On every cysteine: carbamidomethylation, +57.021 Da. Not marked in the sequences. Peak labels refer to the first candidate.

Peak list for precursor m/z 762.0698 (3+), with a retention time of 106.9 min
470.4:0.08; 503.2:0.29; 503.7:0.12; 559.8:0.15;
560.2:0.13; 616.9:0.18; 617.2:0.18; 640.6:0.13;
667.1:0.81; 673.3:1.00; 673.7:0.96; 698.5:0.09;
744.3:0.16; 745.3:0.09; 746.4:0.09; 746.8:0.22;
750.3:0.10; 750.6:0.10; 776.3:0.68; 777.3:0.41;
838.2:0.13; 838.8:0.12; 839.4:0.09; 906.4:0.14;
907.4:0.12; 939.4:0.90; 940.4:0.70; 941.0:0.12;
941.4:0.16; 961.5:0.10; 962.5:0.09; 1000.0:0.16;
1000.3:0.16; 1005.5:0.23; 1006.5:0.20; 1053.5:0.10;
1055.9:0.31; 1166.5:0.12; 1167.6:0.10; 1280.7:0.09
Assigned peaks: y(6) at 776.3, y(7) at 939.4, y(7)^2 at 470.4, y(9) at 1166.5, y(10)^2 at 640.6, b(9) at 906.4, b(10) at 1005.5, b(10)^2 at 503.2, b(11)^2 at 559.8, b(12)^2 at 617.2, b(13)^2 at 673.3, b(19)^2 at 1055.9, y(6) isotope at 777.3, y(9) isotope at 1167.6
Shortlist:
1) HGIEGIDLAVINLYPFEEVR (near certain, 99%)
Monoisotopic mass: 2283.1899 Da; Mass error: -1.0 ppm; Cleavages seen: 7 of 19; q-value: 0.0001; Observed mass: 2283.188 Da

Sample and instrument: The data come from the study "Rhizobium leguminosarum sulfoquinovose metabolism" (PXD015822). The sample was obtained from Rhizobium cf. leguminosarum. Conditions of this sample: material: whole cell lysate; treatment: sulfoquinovose. The proteins were cleaved with trypsin. The instrument in this experiment was LTQ Orbitrap Elite; ions were fragmented by CID. Expect fragment mass errors of up to 0.5 m/z.